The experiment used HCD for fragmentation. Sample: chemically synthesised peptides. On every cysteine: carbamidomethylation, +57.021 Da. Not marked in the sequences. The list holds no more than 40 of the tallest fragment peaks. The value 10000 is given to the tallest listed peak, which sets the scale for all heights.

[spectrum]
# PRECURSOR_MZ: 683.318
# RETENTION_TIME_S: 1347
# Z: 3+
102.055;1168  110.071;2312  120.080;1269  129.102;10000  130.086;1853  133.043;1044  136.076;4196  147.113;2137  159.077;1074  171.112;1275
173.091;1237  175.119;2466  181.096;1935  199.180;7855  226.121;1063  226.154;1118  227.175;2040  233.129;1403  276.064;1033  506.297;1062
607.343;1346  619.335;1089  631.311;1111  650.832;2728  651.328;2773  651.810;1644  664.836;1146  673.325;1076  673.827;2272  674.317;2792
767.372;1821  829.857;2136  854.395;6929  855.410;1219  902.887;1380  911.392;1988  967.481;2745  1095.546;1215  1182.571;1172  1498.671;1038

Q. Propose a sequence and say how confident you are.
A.
1. IIYCDSNSQISCTGSSKK - almost certain, 99%

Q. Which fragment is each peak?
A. 129.102 y1-H2O; 130.086 y1-NH3; 133.043 imm(C(cam)); 136.076 imm(Y); 147.113 y1; 159.077 int TG; 199.180 a2; 227.175 b2; 276.064 int CD; 506.297 y5; 607.343 y6; 767.372 y7; 829.857 y15++; 854.395 y8; 902.887 y16-NH3++; 911.392 y16++; 967.481 y9; 1095.546 y10; 1182.571 y11; 1498.671 y14

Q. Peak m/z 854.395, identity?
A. m/z 854.395: y8, the last 8 residues (SCTGSSKK), charge 1+.

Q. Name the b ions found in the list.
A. b2.

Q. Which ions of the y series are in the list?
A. y1, y5, y6, y7, y8, y9, y10, y11, y14, y15 and y16.